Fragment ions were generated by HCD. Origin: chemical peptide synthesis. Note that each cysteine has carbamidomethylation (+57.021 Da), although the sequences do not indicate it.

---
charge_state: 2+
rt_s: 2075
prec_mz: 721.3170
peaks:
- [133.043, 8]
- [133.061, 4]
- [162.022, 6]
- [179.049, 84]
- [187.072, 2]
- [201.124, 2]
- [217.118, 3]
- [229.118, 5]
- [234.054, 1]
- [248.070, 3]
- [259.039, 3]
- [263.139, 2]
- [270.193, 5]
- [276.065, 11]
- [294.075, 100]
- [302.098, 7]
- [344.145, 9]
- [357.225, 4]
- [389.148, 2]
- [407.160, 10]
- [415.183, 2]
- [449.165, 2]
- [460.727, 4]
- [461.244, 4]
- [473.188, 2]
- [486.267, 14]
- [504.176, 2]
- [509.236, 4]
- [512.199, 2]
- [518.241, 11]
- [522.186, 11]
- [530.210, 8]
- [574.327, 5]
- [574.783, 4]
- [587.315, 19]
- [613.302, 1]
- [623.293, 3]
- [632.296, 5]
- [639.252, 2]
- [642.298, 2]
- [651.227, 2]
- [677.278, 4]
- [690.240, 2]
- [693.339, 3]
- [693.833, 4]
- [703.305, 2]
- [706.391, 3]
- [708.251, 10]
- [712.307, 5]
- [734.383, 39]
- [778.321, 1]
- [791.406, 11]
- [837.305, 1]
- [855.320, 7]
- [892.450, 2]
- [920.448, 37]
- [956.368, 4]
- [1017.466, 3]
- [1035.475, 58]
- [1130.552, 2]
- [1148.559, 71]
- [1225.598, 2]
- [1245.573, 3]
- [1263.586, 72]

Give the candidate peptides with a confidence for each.
RISETFGEDLDC (prob. 99%)

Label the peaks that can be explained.
immonium C(cam): 133.043
y_1+: 179.049
GE internal: 187.072
IS internal: 201.124
DL internal: 229.118
b_2+: 270.193
y_2-H2O+: 276.065
y_2+: 294.075
GED internal: 302.098
DLD internal: 344.145
b_3+: 357.225
y_3-H2O+: 389.148
y_3+: 407.160
GEDL internal: 415.183
FGED internal: 449.165
b_8++: 460.727
EDLD internal: 473.188
b_4+: 486.267
y_4-H2O+: 504.176
b_9-H2O++: 509.236
b_9++: 518.241
y_4+: 522.186
b_10++: 574.783
b_5+: 587.315
b_11-H2O++: 623.293
b_11++: 632.296
y_5+: 651.227
y_6-H2O+: 690.240
a_6+: 706.391
y_6+: 708.251
prec-H2O++: 712.307
b_6+: 734.383
b_7+: 791.406
y_7-H2O+: 837.305
y_7+: 855.320
a_8+: 892.450
b_8+: 920.448
y_8+: 956.368
b_9-H2O+: 1017.466
b_9+: 1035.475
b_10-H2O+: 1130.552
b_10+: 1148.559
b_11-H2O+: 1245.573
b_11+: 1263.586

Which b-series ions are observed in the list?
b2, b3, b4, b5, b6, b7, b8, b9, b10 and b11.

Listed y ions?
y1, y2, y3, y4, y5, y6, y7 and y8.